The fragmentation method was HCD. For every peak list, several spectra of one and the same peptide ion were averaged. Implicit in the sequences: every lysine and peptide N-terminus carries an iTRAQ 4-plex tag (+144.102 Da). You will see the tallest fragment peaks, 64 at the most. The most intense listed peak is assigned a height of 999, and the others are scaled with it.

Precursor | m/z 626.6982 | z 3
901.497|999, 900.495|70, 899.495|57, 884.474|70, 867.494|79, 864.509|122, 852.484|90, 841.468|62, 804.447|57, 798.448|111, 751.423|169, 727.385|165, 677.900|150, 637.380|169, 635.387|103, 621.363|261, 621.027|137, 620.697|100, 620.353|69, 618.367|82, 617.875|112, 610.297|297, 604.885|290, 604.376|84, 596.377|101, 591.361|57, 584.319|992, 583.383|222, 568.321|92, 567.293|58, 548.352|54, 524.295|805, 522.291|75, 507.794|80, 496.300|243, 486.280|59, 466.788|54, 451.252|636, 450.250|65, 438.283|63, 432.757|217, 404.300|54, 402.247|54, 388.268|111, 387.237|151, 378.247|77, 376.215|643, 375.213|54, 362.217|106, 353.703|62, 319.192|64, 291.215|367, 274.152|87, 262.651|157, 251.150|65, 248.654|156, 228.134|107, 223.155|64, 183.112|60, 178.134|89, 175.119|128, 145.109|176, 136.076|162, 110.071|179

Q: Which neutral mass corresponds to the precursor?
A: Multiplying (m/z − 1.00728) by 3 gives a neutral mass of 1877.073 Da.

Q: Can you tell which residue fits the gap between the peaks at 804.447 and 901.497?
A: Here the gap is 97.050, a match for proline (P) with its residue mass of 97.053.

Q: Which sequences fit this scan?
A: ELHINLIPNKQDR
Chance of being right: 99%

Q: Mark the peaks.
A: 110.07: H immonium, 145.11: cleaved tag, 175.12: y1, 223.16: int(LH-CO), 228.13: int(IN), 251.15: int(LH), 262.65: b3++, 274.15: b1, 319.19: b4++, 376.22: b5++, 387.24: b2, 432.76: b6++, 451.25: y6++, 496.30: a3, 507.79: y7++, 524.30: b3, 620.70: prec-H2O+++, 621.03: prec-NH3+++, 621.36: y9++, 637.38: b4, 677.90: y10++, 727.39: int(PNKQD), 751.42: b5, 804.45: y5, 852.48: b12++, 864.51: b6, 884.47: y6-NH3, 901.50: y6

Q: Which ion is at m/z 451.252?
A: mz=451.252; ion=y6++; description=the last 6 residues (PNKQDR), charge 2+

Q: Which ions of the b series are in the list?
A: b1, b2, b3, b4, b5, b6 and b12.

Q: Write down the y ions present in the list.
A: y1, y5, y6, y7, y9 and y10.